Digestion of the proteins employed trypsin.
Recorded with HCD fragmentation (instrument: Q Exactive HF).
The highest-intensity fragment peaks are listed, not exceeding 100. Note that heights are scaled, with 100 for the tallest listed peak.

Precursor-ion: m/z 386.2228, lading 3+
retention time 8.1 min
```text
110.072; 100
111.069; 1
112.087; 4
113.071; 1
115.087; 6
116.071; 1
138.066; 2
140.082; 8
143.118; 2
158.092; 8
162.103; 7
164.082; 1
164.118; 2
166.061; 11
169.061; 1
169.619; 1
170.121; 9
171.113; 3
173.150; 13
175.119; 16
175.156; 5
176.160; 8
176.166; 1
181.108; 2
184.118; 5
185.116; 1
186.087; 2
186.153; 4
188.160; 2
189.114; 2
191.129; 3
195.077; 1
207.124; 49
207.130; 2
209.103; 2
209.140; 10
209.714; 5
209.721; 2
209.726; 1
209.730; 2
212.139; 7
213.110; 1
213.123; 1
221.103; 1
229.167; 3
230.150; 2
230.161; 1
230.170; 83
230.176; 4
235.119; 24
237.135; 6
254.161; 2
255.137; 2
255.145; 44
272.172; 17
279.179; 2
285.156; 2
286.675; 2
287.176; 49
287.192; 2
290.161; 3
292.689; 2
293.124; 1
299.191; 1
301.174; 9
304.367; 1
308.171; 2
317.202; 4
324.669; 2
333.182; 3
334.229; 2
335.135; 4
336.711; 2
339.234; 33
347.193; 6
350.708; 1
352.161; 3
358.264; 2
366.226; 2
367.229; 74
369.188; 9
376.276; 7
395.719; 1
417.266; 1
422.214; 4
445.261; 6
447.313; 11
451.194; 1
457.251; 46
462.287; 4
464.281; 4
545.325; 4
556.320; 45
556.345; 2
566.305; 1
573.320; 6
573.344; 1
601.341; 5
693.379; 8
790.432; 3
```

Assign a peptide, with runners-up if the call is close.
[TMT6plex]-HPHVANPR
Est. probability: 0.99

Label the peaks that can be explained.
* 110.072 = imm. H
* 112.087 = imm. R-NH3
* 143.118 = internal VA-CO
* 158.092 = y1-NH3
* 171.113 = internal VA
* 175.119 = y1
* 184.118 = b1^2+
* 186.087 = internal AN
* 207.124 = internal PH-CO
* 209.140 = internal HV-CO
* 230.170 = cleaved tag
* 235.119 = internal PH
* 237.135 = internal HV
* 254.161 = y2-H2O
* 255.145 = y2-NH3
* 272.172 = y2
* 285.156 = internal VAN
* 301.174 = b3^2+
* 308.171 = internal HVA
* 339.234 = a1
* 347.193 = y6^2+
* 350.708 = b4^2+
* 367.229 = b1
* 369.188 = y3-NH3
* 395.719 = y7^2+
* 422.214 = internal HVAN
* 457.251 = y4
* 464.281 = b2
* 556.320 = y5
* 573.344 = a3
* 601.341 = b3
* 693.379 = y6
* 790.432 = y7

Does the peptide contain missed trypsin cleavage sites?
It has none.

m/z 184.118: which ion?
m/z 184.118: b1^2+, the first residue (H), charge 2+.

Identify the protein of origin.
PCI domain-containing protein 2 (PCID2, Q5JVF3), residues 33 to 40.

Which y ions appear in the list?
y1, y2, y4, y5, y6 and y7.